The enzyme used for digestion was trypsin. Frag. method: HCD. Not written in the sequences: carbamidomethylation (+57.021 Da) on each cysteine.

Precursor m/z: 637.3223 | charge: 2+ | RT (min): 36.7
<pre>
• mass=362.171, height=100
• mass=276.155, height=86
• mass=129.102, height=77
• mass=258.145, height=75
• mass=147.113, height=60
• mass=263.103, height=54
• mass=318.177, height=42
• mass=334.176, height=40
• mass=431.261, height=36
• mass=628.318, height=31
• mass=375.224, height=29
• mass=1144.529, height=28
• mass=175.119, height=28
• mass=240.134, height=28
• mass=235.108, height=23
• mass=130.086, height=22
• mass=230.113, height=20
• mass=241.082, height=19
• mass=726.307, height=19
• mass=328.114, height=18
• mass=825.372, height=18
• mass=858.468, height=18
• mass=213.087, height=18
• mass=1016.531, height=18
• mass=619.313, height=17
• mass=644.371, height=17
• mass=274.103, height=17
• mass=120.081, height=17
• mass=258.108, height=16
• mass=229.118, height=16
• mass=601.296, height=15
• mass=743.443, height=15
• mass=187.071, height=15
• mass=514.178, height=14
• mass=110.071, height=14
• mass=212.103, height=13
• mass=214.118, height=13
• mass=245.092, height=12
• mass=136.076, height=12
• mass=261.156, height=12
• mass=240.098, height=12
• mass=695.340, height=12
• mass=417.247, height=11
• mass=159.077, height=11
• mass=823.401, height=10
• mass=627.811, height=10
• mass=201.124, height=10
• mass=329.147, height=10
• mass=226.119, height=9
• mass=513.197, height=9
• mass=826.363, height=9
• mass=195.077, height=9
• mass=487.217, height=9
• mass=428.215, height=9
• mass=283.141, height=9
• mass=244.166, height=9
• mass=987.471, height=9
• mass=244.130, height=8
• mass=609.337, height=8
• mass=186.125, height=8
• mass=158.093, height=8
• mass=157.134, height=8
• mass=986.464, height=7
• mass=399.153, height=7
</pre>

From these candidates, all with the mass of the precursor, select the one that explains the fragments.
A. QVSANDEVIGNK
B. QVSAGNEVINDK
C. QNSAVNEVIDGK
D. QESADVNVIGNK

Answer: D, QESADVNVIGNK.

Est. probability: 0.99
Matched peaks:
147.113 y1
261.156 y2
318.177 y3
431.261 y4
644.371 y6
743.443 y7
858.468 y8
1016.531 y10
258.108 b2
129.102 y1-H2O
130.086 y1-NH3
244.130 y2-NH3
240.098 b2-H2O
241.082 b2-NH3
328.114 b3-NH3
399.153 b4-NH3
513.197 b5-H2O
514.178 b5-NH3
726.307 b7-H2O
825.372 b8-H2O
826.363 b8-NH3
230.113 a2
628.318 parent-H2O^2
274.103 internal-SAD
329.147 internal-DVN
428.215 internal-DVNV